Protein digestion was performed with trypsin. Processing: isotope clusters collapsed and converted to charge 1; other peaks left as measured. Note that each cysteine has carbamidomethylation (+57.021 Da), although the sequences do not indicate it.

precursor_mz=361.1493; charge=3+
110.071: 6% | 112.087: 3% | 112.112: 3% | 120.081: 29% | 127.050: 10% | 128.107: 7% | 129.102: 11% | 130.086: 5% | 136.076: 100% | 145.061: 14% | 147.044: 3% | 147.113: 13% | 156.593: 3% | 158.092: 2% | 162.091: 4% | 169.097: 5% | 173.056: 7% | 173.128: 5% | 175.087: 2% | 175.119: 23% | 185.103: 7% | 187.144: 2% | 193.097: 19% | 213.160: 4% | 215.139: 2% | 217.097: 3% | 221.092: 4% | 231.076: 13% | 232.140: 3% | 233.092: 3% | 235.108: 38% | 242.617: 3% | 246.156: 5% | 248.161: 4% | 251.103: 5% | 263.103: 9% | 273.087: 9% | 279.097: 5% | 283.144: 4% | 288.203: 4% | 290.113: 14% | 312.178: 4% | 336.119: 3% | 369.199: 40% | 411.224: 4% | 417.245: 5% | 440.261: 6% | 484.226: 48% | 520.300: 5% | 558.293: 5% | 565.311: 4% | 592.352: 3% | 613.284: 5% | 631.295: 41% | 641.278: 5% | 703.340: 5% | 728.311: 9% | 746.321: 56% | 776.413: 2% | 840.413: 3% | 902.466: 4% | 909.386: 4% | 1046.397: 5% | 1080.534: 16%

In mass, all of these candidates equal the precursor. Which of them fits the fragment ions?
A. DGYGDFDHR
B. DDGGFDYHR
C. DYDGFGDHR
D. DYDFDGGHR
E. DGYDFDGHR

The answer is E, DGYDFDGHR.

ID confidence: 0.99
Assigned peaks:
136.076 → immonium Y
746.321 → y6
484.226 → y4
631.295 → y5
369.199 → y3
235.108 → internal-DF-CO
120.081 → immonium F
175.119 → y1
193.097 → internal-GY-CO
145.061 → a2
728.311 → y6-H2O
263.103 → internal-DF
185.103 → y3 2+
173.056 → b2
110.071 → immonium H
279.097 → internal-YD
613.284 → y5-H2O
251.103 → internal-YD-CO
312.178 → y2
221.092 → internal-GY
909.386 → y7
242.617 → y4 2+
156.593 → y2 2+
336.119 → b3
112.087 → immonium R-NH3
158.092 → y1-NH3